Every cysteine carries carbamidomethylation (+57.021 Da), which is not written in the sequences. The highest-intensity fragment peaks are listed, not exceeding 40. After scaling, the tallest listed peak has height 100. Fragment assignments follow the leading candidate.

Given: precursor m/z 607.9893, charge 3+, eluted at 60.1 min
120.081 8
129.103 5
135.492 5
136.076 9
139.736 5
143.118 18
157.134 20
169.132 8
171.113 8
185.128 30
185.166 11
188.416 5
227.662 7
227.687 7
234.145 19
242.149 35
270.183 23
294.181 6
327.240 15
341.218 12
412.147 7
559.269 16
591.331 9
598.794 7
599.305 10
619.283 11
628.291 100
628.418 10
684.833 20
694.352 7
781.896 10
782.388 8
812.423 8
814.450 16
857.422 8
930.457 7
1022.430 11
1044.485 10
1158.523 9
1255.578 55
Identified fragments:
234.145: y2 +SK
1044.485: y9
1158.523: y10 +N
1255.578: y11 +P
628.291: y11++
684.833: y12++ +I
185.128: b2 +LA
242.149: b3 +G
129.103: y1-H2O
619.283: y11-H2O++
781.896: y14-H2O++
782.388: y14-NH3++
157.134: a2
143.118: internal GI-CO
171.113: internal GI
270.183: internal GIV
341.218: internal AGIV
Top hit: LAGIVIPNDGLCHLDSK 0.98
Formula: C79H132N22O25S
Matched intensity: 66%
Backbone bonds with an ion: 7 of 16
Protein: Integrin beta-6 (ITGB6, P18564)
Neutral mass: 1820.946 Da
Order taken from the database: L1-A2, I4-V5, D9-D15, S16-K17

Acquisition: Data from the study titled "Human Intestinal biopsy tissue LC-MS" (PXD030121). The material is from Homo sapiens. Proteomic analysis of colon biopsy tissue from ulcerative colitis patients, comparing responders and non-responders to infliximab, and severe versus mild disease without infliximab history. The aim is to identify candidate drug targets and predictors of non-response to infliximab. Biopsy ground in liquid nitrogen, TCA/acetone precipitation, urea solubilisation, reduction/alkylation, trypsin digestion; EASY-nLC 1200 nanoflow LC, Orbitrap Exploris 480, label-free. Conditions of this sample: material: colon biopsy tissue; clinical group: severe ulcerative colitis; treatment: none (no infliximab history). Peptides were produced with trypsin as the protease. Spectra were acquired by HCD fragmentation; the instrument was Orbitrap Exploris 480.